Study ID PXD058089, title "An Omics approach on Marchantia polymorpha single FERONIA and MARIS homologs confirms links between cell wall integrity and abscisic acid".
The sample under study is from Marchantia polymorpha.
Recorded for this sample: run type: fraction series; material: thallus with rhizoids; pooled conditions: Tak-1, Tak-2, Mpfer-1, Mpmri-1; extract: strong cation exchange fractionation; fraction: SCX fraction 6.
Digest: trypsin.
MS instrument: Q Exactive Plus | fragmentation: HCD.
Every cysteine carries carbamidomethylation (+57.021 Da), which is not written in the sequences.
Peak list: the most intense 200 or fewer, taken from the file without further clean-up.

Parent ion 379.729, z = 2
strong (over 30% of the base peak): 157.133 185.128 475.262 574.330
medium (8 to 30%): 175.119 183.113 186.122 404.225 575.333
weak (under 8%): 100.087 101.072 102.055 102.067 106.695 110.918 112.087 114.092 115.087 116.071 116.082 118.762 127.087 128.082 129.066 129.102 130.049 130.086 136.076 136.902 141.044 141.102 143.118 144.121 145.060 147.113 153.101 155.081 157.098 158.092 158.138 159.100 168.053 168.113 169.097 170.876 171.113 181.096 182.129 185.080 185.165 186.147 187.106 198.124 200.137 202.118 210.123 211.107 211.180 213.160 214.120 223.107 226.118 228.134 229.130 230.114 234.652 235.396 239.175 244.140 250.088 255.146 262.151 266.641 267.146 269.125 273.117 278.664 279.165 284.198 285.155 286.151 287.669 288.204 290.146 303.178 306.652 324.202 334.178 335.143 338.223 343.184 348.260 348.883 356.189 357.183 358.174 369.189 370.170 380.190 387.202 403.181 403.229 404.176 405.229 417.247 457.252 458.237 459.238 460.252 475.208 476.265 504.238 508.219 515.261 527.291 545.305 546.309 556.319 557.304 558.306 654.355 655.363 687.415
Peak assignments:
m/z 175.119: y1 +R
m/z 303.178: y2 +Q
m/z 404.225: y3 +T
m/z 475.262: y4 +A
m/z 574.330: y5 +V
m/z 287.669: y5(2+)
m/z 687.415: y6 +I
m/z 185.128: b2 +AI
m/z 284.198: b3 +V
m/z 158.092: y1-NH3
m/z 286.151: y2-NH3
m/z 387.202: y3-NH3
m/z 457.252: y4-H2O
m/z 458.237: y4-NH3
m/z 229.130: y4-H2O(2+)
m/z 556.319: y5-H2O
m/z 557.304: y5-NH3
m/z 278.664: y5-H2O(2+)
m/z 157.133: a2
m/z 143.118: int(VA-CO)
m/z 171.113: int(VA)
m/z 185.165: int(IV-CO)
m/z 202.118: int(TQ-CO)
m/z 213.160: int(IV)
m/z 230.114: int(TQ)
m/z 101.072: Q immonium
m/z 112.087: R-NH3 immonium
m/z 144.121: int(VA-CO) 13C
m/z 158.138: a2 13C
m/z 279.165: y5-H2O(2+) 13C
m/z 405.229: y3 13C
m/z 459.238: y4-NH3 13C
m/z 476.265: y4 13C
m/z 558.306: y5-NH3 13C
m/z 575.333: y5 13C
Proposed sequence: AIVATQR
Conf.: firm
Alternatives: nothing close
Modifications: none
Molecular formula: C32H59N11O10
Backbone bonds with an ion: 6 of 6
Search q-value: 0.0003
Precursor neutral mass: 757.443 Da